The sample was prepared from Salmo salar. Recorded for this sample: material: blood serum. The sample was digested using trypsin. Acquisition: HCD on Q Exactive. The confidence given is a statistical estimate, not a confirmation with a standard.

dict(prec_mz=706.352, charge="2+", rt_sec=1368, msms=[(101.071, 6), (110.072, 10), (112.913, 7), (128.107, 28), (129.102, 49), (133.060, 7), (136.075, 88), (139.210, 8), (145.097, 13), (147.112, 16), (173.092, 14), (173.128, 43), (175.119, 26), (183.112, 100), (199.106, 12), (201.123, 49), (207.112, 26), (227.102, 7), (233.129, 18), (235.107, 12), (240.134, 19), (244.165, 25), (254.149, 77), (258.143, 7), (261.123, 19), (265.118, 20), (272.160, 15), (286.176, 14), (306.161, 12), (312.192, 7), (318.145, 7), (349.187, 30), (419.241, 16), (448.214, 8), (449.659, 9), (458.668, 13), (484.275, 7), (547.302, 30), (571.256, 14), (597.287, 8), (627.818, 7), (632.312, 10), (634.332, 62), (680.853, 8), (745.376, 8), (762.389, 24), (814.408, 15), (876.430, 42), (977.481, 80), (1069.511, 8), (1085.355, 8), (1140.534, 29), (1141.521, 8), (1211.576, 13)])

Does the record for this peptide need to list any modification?
None.

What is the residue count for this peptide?
13 residues long.

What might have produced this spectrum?
VTAYTNQSGALMR (99%)

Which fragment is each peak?
101.071 immonium Q; 136.075 immonium Y; 145.097 int TA-CO; 173.092 int TA; 173.128 a2+; 175.119 y1+; 183.112 b2-H2O+; 201.123 b2+; 207.112 int AY-CO; 235.107 int AY; 244.165 a3+; 254.149 b3-H2O+; 265.118 int YT; 272.160 b3+; 306.161 y2+; 419.241 y3+; 547.302 y5+; 597.287 y11-H2O++; 634.332 y6+; 762.389 y7+; 876.430 y8+; 977.481 y9+; 1140.534 y10+; 1211.576 y11+

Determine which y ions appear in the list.
y1, y2, y3, y5, y6, y7, y8, y9, y10 and y11.

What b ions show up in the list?
b2 and b3.